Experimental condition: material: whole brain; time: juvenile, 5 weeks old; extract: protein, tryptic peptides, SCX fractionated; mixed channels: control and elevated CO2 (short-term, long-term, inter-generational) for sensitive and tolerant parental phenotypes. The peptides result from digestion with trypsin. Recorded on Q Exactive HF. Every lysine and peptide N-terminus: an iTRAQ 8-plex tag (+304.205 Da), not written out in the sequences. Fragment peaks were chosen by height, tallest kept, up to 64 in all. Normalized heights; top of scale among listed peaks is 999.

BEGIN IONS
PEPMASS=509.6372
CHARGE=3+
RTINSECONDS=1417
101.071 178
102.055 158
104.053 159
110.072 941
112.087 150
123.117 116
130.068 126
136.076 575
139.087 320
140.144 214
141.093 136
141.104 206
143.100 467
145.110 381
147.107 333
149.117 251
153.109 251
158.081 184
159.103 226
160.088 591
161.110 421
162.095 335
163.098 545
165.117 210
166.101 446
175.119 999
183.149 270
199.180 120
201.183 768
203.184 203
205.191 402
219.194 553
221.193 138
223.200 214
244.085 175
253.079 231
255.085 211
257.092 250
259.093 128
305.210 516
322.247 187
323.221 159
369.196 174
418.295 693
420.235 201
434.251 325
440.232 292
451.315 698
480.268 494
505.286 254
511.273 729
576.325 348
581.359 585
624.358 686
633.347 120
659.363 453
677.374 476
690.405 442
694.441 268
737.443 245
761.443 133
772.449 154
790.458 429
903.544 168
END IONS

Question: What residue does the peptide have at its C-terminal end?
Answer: R, that is, arginine.

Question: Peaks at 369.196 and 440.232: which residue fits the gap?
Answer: With a residue mass of 71.037, alanine (A) matches the gap of 71.036.

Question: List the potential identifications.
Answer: EAATLILAAGHR, 0.99

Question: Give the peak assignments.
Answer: 102.055 (Imm-E), 110.072 (Imm-H), 112.087 (Imm-R-NH3), 175.119 (y1), 305.210 (whole tag), 369.196 (y3), 434.251 (b1), 440.232 (y4), 505.286 (b2), 511.273 (y5), 576.325 (b3), 624.358 (y6), 659.363 (b4-H2O), 677.374 (b4), 737.443 (y7), 772.449 (b5-H2O), 790.458 (b5), 903.544 (b6)
Likely interfering peptide: IYIAAPLPAHR/3 at m/z 509.31, with 480.268 (y4), 581.359 (b2), 690.405 (y6), 694.441 (b3), 761.443 (y7)